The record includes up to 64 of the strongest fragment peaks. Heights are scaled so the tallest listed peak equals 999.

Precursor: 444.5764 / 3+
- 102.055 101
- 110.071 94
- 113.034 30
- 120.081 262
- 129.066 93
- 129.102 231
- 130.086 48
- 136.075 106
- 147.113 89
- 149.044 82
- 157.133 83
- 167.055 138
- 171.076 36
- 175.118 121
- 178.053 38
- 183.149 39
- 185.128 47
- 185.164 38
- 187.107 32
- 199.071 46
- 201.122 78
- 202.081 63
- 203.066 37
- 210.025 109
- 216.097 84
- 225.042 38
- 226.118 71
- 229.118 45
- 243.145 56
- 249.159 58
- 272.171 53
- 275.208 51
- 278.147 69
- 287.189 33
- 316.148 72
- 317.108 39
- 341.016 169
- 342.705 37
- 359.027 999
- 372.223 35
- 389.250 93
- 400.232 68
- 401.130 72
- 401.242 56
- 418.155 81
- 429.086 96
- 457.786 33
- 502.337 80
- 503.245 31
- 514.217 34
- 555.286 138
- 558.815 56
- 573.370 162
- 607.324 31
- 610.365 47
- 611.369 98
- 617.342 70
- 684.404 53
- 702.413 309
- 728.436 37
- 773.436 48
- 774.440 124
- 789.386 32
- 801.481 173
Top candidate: TNSDIVEALNKK
Probability: 99%
Alternative assignments: none found
PTMs: none
Molecular formula: C56H98N16O21
Mass error: -1.4 ppm
Explained intensity: 35%
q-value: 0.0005
Residues whose order the peaks leave open: T1-N2, S3-D4
Explained peaks: 102.055 immonium E; 129.102 y1-H2O; 130.086 y1-NH3; 147.113 y1; 199.071 b2-NH3; 216.097 b2; 275.208 y2; 287.189 y5++; 316.148 int(SDI); 317.108 int(NSD); 342.705 y6-H2O++; 372.223 y3-NH3; 389.250 y3; 401.130 b4-NH3; 401.242 y7++; 418.155 b4; 457.786 y8++; 502.337 y4; 514.217 b5-NH3; 558.815 y10++; 573.370 y5; 607.324 y11-NH3++; 684.404 y6-H2O; 702.413 y6; 801.481 y7

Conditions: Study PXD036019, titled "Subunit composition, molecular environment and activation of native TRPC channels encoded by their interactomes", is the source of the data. Species in the dataset: Mus musculus and Rattus norvegicus. Experimental condition: material: brain plasma membrane-enriched fraction; genotype: TRPC1 knockout; treatment: affinity purification with anti-TRPC1 antibodies (1A+1B); extract: solubilised in ComplexioLyte CL-91. The peptides come from proteins digested with trypsin.